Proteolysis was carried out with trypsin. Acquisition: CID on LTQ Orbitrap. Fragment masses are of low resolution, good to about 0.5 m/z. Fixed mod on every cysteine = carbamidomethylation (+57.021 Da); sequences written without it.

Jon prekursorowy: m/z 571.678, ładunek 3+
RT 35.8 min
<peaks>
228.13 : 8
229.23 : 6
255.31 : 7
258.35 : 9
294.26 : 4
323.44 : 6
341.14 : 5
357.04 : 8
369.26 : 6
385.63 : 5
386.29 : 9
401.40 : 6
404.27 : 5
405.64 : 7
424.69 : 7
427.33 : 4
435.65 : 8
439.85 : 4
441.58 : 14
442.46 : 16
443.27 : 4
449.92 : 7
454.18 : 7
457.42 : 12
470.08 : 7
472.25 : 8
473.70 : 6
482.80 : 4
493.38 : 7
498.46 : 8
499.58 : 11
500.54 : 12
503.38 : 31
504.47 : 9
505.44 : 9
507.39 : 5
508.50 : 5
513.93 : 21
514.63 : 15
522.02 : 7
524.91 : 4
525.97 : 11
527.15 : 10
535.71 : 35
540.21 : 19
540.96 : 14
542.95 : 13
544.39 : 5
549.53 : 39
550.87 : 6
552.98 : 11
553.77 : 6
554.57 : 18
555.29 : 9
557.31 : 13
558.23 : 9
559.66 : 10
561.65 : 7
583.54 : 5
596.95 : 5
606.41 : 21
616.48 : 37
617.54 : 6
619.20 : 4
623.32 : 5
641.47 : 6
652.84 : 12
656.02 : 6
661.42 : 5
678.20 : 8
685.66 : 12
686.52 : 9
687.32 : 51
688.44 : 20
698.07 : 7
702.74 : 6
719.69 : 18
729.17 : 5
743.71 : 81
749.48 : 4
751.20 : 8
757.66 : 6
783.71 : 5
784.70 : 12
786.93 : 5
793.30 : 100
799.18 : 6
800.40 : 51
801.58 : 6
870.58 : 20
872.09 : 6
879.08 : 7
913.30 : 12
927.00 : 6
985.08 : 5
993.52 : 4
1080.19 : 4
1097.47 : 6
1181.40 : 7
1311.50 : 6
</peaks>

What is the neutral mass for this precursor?
The neutral mass is 1712.012 Da, from (m/z − 1.00728) × 3.

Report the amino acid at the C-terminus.
The residue is lysine (K).

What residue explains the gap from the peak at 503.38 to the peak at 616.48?
A residue mass of 113.08, that of leucine or isoleucine (L/I), matches the observed gap of 113.10.

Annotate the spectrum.
y14(2+) at 793.30, y13(2+) at 743.71, y7 or b7 at 800.40, y6 at 687.32, b10(2+) at 549.53, y5 at 616.48, y4 at 503.38, b9(2+) at 513.93, y6 isotope at 688.44, b5-NH3 or b10-H2O(2+) at 540.21, b4 at 442.46, y9(2+) at 514.63, b5 at 557.31, y8(2+) or b8(2+) at 457.42, b8 or y8 at 913.30, y4 isotope at 504.47, y10(3+) or y3-H2O at 386.29, b2 at 228.13, y5 isotope at 617.54, b10 at 1097.47, b3 at 341.14, y3 at 404.27, b4 isotope at 443.27

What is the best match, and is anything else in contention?
1. KVITDKDILALVEQK: confident, 99%

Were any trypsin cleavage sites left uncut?
It contains 2, located after K1 and K6.

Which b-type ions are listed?
b2, b3, b4, b5, b9 and b10.